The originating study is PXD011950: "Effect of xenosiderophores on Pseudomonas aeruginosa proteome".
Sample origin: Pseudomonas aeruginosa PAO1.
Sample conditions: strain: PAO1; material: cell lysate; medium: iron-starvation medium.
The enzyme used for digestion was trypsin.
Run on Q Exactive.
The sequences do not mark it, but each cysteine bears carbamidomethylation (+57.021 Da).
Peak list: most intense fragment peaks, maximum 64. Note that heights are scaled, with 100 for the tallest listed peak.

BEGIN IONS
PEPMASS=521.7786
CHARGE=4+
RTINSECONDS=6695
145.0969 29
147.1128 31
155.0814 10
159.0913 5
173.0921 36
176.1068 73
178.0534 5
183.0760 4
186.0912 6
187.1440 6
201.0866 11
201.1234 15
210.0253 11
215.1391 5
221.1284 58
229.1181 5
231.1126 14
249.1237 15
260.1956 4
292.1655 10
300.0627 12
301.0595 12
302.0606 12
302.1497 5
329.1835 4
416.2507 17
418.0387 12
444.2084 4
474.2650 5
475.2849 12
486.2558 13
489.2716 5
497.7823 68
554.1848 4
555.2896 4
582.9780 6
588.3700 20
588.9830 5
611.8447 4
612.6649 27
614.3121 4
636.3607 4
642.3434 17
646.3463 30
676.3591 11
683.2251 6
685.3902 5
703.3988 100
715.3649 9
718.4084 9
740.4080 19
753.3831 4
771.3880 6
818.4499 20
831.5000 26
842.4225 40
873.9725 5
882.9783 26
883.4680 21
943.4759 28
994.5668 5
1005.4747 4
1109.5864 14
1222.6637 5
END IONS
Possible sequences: {"FTAEGVKEIDYKDLNTLK": "99%"}
Modified residues: none
Calculated monoisotopic mass: 2083.0837 Da
Share of listed intensity explained: 69%
Bond coverage: 15 of 17
Species: Pseudomonas aeruginosa
Measured neutral mass: 2083.085 Da
Order taken from the database: G5-V6, N15-T16
Labelled peaks:
y1+ 147.1128
y2+ 260.1956
y4+ 475.2849
y5+ 588.3700
y6+ 703.3988
y7+ 831.5000
y7++ 416.2507
y8+ 994.5668
y8++ 497.7823
y9+ 1109.5864
y9++ 555.2896
y10+ 1222.6637
y10++ 611.8447
y11++ 676.3591
y12++ 740.4080
y14++ 818.4499
y15++ 882.9783
y15+++ 588.9830
y16+++ 612.6649
y17+++ 646.3463
b2+ 249.1237
y6-H2O+ 685.3902
y8-NH3++ 489.2716
y15-H2O++ 873.9725
b2-H2O+ 231.1126
b3-H2O+ 302.1497
a2+ 221.1284
a3+ 292.1655
int(TA-CO) 145.0969
int(TA-H2O) 155.0814
int(TA) 173.0921
int(AE-H2O) 183.0760
int(TL-CO) 187.1440
int(AE) 201.0866
int(ID-CO) 201.1234
int(TL) 215.1391
int(ID) 229.1181
int(LNT) 329.1835
int(DLNT) 444.2084
int(KEID) 486.2558